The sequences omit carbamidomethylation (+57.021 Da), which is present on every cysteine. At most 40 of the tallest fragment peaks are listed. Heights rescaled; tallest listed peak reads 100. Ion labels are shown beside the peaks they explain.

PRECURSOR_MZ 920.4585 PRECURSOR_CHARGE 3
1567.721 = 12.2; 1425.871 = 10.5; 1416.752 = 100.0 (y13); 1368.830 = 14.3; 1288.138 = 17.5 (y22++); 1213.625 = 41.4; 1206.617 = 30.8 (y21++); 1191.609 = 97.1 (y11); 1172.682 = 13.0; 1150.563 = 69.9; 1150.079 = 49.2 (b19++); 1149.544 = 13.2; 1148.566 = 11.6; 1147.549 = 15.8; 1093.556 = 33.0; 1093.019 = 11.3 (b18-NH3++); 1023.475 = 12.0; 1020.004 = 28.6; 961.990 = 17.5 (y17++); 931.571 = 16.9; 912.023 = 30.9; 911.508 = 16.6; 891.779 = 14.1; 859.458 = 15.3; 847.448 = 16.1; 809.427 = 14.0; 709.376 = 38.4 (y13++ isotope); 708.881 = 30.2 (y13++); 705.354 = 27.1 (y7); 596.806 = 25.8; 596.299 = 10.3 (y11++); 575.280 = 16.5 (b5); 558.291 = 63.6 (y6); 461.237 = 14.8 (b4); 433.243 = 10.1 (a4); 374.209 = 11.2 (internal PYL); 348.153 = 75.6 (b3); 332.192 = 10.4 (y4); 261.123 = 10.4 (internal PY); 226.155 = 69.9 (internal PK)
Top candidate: SPYLNFDTEYIPKPEFIFPEGAGK
Posterior probability: 0.90
Close rivals: none found
Modified residues: none | Chemical formula: C132H187N27O38 | Monoisotopic mass: 2758.3530 Da | Mass error: +0.2 ppm | Explained intensity: 63% | Protein match: Mitochondrial import inner membrane translocase subunit Tim23 (NEZAVI_LOCUS15596, A0A9P0HS24) | Species: Nezara viridula | Precursor neutral mass: 2758.354 Da

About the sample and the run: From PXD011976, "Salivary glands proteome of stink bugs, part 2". The analysed material came from Nezara viridula. Sample conditions: material: salivary glands; sex and stage: mature female; extract: soluble protein extract, trypsin digest. Digestion enzyme: trypsin. The mass spectrometer was Q Exactive Plus.